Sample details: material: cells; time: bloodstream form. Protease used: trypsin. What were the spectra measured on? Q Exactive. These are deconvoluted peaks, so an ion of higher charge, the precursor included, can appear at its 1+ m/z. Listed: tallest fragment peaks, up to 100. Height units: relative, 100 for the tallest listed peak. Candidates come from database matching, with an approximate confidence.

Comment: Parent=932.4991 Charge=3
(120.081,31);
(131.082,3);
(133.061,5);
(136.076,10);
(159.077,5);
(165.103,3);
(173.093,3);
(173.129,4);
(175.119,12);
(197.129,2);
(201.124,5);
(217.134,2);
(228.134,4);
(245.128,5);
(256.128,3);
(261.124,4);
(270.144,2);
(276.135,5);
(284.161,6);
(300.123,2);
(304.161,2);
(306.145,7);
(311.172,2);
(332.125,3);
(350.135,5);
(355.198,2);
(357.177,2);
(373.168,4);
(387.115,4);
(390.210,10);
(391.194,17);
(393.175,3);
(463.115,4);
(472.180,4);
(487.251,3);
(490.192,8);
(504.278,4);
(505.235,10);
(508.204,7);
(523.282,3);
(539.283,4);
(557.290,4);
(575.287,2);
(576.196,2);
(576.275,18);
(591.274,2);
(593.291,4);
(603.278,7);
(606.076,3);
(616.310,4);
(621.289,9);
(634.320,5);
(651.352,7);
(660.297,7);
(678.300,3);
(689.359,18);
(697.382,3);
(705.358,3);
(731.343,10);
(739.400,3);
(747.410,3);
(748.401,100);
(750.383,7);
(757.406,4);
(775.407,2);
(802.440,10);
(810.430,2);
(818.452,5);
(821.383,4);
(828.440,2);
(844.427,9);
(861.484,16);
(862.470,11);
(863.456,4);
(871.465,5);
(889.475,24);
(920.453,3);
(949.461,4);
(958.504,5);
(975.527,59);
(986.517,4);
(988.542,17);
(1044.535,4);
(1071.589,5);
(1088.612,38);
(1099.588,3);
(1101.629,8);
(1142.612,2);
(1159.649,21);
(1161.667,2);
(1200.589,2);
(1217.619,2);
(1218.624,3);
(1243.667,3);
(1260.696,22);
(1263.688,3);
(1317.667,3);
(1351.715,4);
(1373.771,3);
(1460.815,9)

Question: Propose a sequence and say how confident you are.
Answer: SAFSDLGALSLSSVSLTALNLPFISER (high)

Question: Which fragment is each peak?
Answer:
120.081: immonium F
131.082: a2
159.077: b2
173.093: int(TA)
173.129: int(LS-CO)
175.119: y1
201.124: int(LS)
217.134: int(PF-CO)
228.134: int(LN)
245.128: int(PF)
304.161: y2
306.145: b3
332.125: int(FSD-H2O)
350.135: int(FSD)
357.177: int(DLGA)
391.194: y3
393.175: b4
487.251: y4-NH3
490.192: b5-H2O
504.278: y4
508.204: b5
593.291: a6
603.278: b6-H2O
621.289: b6
634.320: y5-NH3
651.352: y5
660.297: b7-H2O
731.343: b8-H2O
748.401: y6
844.427: b9-H2O
861.484: y7
949.461: b10
958.504: y8-NH3
975.527: y8
1044.535: b11-H2O
1071.589: y9-NH3
1088.612: y9
1142.612: y10-NH3
1159.649: y10
1243.667: y11-NH3
1260.696: y11
1317.667: b14-H2O
1373.771: y12
1460.815: y13

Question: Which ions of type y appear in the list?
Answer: y1, y2, y3, y4, y5, y6, y7, y8, y9, y10, y11, y12 and y13.

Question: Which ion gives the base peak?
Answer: Assignment for m/z 748.401: y6, i.e. the last 6 residues (PFISER), charge 1+.

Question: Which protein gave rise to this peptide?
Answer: Acetyl-CoA carboxylase, putative (Tb08.10K10.720, Q57YR7), residues 797 to 823.

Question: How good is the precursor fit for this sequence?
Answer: The calculated m/z equals 932.4990; accordingly, the error equals +0.1 ppm.